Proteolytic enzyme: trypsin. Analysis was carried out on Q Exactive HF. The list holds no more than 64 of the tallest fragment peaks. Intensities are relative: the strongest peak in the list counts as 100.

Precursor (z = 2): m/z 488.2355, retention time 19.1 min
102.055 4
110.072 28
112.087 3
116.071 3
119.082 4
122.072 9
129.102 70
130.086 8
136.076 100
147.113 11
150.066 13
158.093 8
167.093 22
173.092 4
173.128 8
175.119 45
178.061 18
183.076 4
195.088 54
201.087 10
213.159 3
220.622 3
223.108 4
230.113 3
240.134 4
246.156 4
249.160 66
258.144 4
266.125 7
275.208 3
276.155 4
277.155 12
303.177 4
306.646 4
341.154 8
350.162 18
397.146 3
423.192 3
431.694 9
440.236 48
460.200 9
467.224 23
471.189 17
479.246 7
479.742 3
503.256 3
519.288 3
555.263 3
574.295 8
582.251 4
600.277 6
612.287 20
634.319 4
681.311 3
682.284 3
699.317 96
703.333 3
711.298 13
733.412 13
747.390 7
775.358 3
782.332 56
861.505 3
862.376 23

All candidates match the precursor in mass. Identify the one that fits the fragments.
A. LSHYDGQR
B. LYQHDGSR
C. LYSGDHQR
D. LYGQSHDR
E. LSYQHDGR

Answer: C
Matches among the b and y ions: 5 for A, 6 for B, 11 for C, 6 for D and 6 for E.

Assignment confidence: 99%
Annotation: 110.072 immonium H | 112.087 immonium R-NH3 | 136.076 immonium Y | 158.093 y1-NH3 | 175.119 y1 | 249.160 a2 | 277.155 b2 | 303.177 y2 | 306.646 y5(2+) | 341.154 y6-H2O(2+) | 350.162 y6(2+) | 397.146 internal SGDH | 431.694 y7(2+) | 440.236 y3 | 555.263 y4 | 612.287 y5 | 681.311 y6-H2O | 682.284 y6-NH3 | 699.317 y6 | 862.376 y7
Further peaks fit a co-eluting peptide: GHAEDYER, charge 2, m/z 488.71; its peaks: 195.088 b2 | 266.125 b3 | 467.224 y3 | 582.251 y4 | 711.298 y5 | 782.332 y6